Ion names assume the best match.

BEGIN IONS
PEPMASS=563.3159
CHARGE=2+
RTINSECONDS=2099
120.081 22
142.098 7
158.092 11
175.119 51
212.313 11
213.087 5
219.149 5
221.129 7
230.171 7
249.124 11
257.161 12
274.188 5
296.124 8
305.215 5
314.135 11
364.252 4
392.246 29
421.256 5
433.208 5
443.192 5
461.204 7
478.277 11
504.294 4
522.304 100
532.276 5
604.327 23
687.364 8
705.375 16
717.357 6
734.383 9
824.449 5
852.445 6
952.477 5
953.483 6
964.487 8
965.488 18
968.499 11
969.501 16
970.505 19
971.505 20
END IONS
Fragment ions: 120.081 = imm(F), 158.092 = y1-NH3, 175.119 = y1, 213.087 = internal-PD, 221.129 = internal-TF-CO, 249.124 = internal-TF, 257.161 = y2-NH3, 274.188 = y2, 296.124 = internal-PDT-H2O, 305.215 = tag ion, 314.135 = internal-PDT, 364.252 = a1, 392.246 = b1, 421.256 = y3, 461.204 = internal-PDTF, 504.294 = y4-H2O, 522.304 = y4, 604.327 = b3, 687.364 = b4-H2O, 705.375 = b4, 717.357 = y6-NH3, 734.383 = y6, 824.449 = a5, 852.445 = b5
Candidates, best first:
1. (+304.21)-SPDTFVR, probability 99%
Modified residues: a TMTpro tag on the N-terminus; Calculated monoisotopic mass: 1124.6151 Da; Error: +1.9 ppm; Share of listed intensity explained: 70%; Cleavages seen: 5 of 6; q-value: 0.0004; Organism: Mus musculus; Observed mass: 1124.617 Da; Residues the ladder does not order: P2-D3

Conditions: The biological source of the sample is Mus musculus. Conditions of this sample: run type: fraction series; material: leukemia cells from xenograft; health: CRLF2-rearranged Ph-like B-cell acute lymphoblastic leukemia; treatment: ruxolitinib in vivo; extract: TiO2 phosphopeptide enrichment; mixed channels: ruxolitinib 0, 3, 7, 28, 56 days in two xenograft models; fraction: 12. Proteins were subjected to digestion with trypsin. MS2 spectra: HCD, acquired on Q Exactive HF.